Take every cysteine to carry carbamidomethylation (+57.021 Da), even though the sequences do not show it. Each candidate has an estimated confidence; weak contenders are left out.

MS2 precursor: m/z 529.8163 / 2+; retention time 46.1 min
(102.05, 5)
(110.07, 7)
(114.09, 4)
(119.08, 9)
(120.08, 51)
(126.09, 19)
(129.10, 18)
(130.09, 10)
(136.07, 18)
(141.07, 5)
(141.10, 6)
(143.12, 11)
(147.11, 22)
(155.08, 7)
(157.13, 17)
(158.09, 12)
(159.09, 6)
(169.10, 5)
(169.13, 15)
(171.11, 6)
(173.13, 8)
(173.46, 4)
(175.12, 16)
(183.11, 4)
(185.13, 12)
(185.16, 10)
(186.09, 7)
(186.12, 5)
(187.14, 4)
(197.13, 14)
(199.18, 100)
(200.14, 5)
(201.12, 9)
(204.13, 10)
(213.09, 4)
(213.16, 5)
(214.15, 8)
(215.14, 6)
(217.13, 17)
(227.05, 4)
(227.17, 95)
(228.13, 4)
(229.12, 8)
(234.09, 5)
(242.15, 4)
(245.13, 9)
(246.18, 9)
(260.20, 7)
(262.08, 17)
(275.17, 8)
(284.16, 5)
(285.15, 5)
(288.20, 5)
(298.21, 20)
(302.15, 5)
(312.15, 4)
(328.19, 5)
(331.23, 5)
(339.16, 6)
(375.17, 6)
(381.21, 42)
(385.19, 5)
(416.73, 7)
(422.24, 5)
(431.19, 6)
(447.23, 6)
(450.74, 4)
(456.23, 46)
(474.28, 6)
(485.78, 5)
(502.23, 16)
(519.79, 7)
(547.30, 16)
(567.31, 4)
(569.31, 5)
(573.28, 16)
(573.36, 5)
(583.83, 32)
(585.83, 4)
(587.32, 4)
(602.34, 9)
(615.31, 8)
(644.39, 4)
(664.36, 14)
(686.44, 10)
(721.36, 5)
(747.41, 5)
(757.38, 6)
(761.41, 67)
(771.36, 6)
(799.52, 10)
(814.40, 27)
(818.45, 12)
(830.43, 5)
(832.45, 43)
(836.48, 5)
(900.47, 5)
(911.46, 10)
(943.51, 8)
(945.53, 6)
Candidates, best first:
1. LLAWLESVK (prob. 60%)
Neutral mass: 1057.618 Da
Labelled peaks: 102.05 immonium E | 129.10 y1-H2O | 130.09 y1-NH3 | 147.11 y1 | 159.09 immonium W | 199.18 a2 | 227.17 b2 | 246.18 y2 | 298.21 b3 | 381.21 y6 2+ | 416.73 y7 2+ | 761.41 y6 | 832.45 y7 | 945.53 y8

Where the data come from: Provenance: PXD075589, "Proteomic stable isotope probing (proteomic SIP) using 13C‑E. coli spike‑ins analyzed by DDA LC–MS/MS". Sample details: organism: mouse gut microbiome with Escherichia coli spike-in; material: feces peptides spiked with E. coli peptides; treatment: 13C-labeled E. coli peptide spike-in; dose: 50 atom% 13C. The protein sample was treated with trypsin for digestion. The measurements used Orbitrap Fusion as the mass spectrometer and HCD for fragmentation.